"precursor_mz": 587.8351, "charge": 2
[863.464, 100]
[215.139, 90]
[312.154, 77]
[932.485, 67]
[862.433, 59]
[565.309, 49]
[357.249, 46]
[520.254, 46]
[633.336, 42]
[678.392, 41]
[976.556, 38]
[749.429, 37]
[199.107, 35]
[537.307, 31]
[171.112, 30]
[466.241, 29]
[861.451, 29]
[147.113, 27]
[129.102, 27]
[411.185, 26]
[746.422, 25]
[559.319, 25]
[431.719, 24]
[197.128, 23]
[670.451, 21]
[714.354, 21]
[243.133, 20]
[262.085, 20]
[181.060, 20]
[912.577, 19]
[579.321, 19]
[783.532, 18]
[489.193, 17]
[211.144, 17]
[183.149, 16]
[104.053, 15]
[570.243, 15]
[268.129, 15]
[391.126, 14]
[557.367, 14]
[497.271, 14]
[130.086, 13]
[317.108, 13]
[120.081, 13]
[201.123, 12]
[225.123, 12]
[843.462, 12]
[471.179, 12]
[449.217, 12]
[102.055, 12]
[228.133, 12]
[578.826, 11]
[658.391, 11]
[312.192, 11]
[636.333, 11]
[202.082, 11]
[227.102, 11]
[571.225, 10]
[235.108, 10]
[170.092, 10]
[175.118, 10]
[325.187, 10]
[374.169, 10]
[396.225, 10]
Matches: {"TPLNAIVGFSR": "99%"}
Molecular formula: C53H87N15O15
Monoisotopic mass: 1173.6506 Da
Intensity explained: 32%
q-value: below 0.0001
Peak assignments:
[863.464, 100] <y8>
[215.139, 90] <?>
[312.154, 77] <?>
[932.485, 67] <?>
[862.433, 59] <?>
[565.309, 49] <y5>
[357.249, 46] <?>
[520.254, 46] <?>
[633.336, 42] <?>
[678.392, 41] <y6>
[976.556, 38] <y9>
[749.429, 37] <y7>
[199.107, 35] <b2>
[537.307, 31] <y10(2+)>
[171.112, 30] <a2>
[466.241, 29] <y4>
[861.451, 29] <?>
[147.113, 27] <?>
[129.102, 27] <?>
[411.185, 26] <?>
[746.422, 25] <?>
[559.319, 25] <?>
[431.719, 24] <?>
[197.128, 23] <?>
[670.451, 21] <?>
[714.354, 21] <?>
[243.133, 20] <?>
[262.085, 20] <?>
[181.060, 20] <?>
[912.577, 19] <?>
[579.321, 19] <prec-17(2+)>
[783.532, 18] <?>
[489.193, 17] <?>
[211.144, 17] <?>
[183.149, 16] <?>
[104.053, 15] <?>
[570.243, 15] <?>
[268.129, 15] <?>
[391.126, 14] <?>
[557.367, 14] <?>
[497.271, 14] <b5>
[130.086, 13] <?>
[317.108, 13] <?>
[120.081, 13] <imm. F>
[201.123, 12] <?>
[225.123, 12] <?>
[843.462, 12] <?>
[471.179, 12] <?>
[449.217, 12] <y4-17>
[102.055, 12] <?>
[228.133, 12] <?>
[578.826, 11] <prec-18(2+)>
[658.391, 11] <?>
[312.192, 11] <b3>
[636.333, 11] <?>
[202.082, 11] <?>
[227.102, 11] <?>
[571.225, 10] <?>
[235.108, 10] <?>
[170.092, 10] <?>
[175.118, 10] <y1>
[325.187, 10] <PLN internal>
[374.169, 10] <?>
[396.225, 10] <PLNA internal>
Probably mixed in: NM(ox)EIISIPLK (2+, m/z 587.33): y1 147.11, b2 262.09, y3 357.25, b3 391.13, y5 557.37, y6 670.45, y7 783.53, y8 912.58

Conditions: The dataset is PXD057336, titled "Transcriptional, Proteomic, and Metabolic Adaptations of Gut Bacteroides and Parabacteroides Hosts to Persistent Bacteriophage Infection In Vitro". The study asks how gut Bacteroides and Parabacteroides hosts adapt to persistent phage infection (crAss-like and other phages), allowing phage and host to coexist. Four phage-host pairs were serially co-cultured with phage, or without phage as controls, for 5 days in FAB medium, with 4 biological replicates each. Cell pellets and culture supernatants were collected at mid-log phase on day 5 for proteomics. Proteins were proteolysed with trypsin. The fragmentation method was HCD, and the measurements were made on Orbitrap Exploris 480.